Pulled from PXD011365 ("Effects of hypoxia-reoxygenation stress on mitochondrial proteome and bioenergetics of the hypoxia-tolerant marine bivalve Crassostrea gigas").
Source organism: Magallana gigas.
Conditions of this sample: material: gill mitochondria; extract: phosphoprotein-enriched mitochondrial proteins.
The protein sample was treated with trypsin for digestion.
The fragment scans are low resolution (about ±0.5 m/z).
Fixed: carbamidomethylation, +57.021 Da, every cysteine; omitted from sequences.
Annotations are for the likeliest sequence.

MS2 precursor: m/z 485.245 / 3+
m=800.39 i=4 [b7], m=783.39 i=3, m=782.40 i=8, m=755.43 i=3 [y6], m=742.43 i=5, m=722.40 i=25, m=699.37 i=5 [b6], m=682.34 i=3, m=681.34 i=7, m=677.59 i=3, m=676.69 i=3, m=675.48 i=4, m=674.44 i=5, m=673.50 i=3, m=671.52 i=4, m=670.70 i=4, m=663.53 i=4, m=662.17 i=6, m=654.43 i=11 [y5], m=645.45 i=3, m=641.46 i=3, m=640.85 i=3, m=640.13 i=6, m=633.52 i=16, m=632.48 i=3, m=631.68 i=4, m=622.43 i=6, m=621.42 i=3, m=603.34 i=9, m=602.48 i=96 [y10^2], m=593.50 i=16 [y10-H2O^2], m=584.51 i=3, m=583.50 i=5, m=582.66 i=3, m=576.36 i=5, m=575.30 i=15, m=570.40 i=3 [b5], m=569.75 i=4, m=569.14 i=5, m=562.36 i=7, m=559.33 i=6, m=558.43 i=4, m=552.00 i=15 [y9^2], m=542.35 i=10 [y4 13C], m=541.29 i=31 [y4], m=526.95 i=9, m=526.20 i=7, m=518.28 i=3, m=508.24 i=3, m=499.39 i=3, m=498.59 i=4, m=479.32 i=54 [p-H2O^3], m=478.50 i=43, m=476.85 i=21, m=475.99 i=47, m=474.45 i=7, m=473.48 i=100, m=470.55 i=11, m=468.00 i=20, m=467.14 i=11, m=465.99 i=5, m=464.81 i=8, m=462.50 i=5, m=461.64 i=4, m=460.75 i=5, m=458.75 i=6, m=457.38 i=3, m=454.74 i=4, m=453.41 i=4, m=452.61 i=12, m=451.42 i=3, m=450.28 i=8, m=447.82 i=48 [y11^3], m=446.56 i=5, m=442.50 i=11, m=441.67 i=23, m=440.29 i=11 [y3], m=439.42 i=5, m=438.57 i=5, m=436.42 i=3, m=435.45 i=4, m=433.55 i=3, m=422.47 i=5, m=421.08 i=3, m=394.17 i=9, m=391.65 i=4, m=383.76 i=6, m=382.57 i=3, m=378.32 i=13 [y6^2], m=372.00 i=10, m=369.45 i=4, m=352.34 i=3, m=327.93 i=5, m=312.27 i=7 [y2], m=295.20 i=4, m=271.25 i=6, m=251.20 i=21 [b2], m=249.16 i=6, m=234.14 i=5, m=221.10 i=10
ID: LHTSMETLTQHR 99%
Monoisotopic mass: 1452.7143 Da; Matched intensity: 33%; Backbone bonds with an ion: 9 of 11; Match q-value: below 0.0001; Neutral mass: 1452.713 Da; Order taken from the database: S4-M5, H11-R12